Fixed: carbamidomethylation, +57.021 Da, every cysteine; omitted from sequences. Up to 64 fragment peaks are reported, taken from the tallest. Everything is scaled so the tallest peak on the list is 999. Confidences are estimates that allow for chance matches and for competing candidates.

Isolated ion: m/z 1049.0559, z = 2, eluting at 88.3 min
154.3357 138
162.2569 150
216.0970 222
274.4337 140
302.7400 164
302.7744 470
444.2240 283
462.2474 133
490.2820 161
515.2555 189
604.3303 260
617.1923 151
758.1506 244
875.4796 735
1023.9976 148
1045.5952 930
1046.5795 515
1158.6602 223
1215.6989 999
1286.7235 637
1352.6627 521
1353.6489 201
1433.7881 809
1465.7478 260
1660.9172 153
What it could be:
  MASFGGLFAGLGLGTLNELTK | 0.90
Elemental formula: C95H153N23O28S
Precursor error: -0.2 ppm
Intensity explained: 56%
Cleavages seen: 9 of 20
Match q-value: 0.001
Source protein: Coenzyme Q8 (Coq8, Q9VYI6)
Species: Drosophila melanogaster
Precursor neutral mass: 2096.097 Da
Residues the ladder does not order: M1-F4, G5-L7, G12-L13, G14-L16, E18-K21
Ion assignments: 490.28 (y4), 604.33 (y5), 875.48 (y8), 1045.60 (y10), 1158.66 (y11), 1215.70 (y12), 1286.72 (y13), 1433.79 (y14), 1660.92 (y17)

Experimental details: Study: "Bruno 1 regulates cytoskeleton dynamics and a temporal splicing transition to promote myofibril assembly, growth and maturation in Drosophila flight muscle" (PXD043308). Sample: Drosophila melanogaster. Recorded for this sample: material: flight muscle. Digestion of the proteins employed trypsin. Acquired on Q Exactive HF with HCD.